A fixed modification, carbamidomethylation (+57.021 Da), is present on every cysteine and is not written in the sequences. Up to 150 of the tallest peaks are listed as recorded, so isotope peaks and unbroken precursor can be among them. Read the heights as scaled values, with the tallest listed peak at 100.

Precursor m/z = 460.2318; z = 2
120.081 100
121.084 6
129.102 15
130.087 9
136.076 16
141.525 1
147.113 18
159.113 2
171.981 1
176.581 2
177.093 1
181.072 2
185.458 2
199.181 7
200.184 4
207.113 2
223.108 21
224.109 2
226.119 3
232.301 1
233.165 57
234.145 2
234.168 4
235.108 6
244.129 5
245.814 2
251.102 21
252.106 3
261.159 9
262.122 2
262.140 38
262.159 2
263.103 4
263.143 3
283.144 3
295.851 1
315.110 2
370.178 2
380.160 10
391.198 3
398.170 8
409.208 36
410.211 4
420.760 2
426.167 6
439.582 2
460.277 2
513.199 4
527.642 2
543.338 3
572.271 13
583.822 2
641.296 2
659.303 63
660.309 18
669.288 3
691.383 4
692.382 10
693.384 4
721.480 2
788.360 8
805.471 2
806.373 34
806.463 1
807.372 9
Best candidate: LFSYFDK
Match probability: 99%
PTMs: none; Formula: C46H62N8O12; Precursor error: +0.4 ppm; Explained intensity: 87%; Bond coverage: 6 of 6; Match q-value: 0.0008; From protein: Nuclear pore complex protein Nup133 (LOC113492995, A0A7E5VE26); Residues: 849-855; Organism: Trichoplusia ni; Measured neutral mass: 918.449 Da
Assigned peaks: y1 at 147.11, y2 at 262.14, y3 at 409.21, y4 at 572.27, y5 at 659.30, y6 at 806.37, b2 at 261.16, y1-H2O at 129.10, y1-NH3 at 130.09, y2-H2O at 244.13, y3-H2O at 391.20, y5-H2O at 641.30, y6-H2O at 788.36, a2 at 233.17, int. FS-CO at 207.11, int. SY-CO at 223.11, int. FS at 235.11, int. SY at 251.10, int. FD at 263.10, int. FSY-H2O at 380.16, int. FSY at 398.17, int. YFD at 426.17, int. SYFD at 513.20, immonium F at 120.08, immonium Y at 136.08, immonium F M+1 at 121.08, int. SY-CO M+1 at 224.11, a2 M+1 at 234.17, int. SY M+1 at 252.11, y2 M+1 at 263.14, y3 M+1 at 410.21, y5 M+1 at 660.31, y6 M+1 at 807.37

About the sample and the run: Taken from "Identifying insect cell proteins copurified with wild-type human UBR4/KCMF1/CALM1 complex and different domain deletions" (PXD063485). The specimen is from Trichoplusia ni. Digestion enzyme: trypsin. MS/MS on Orbitrap Exploris 480, fragmentation by HCD.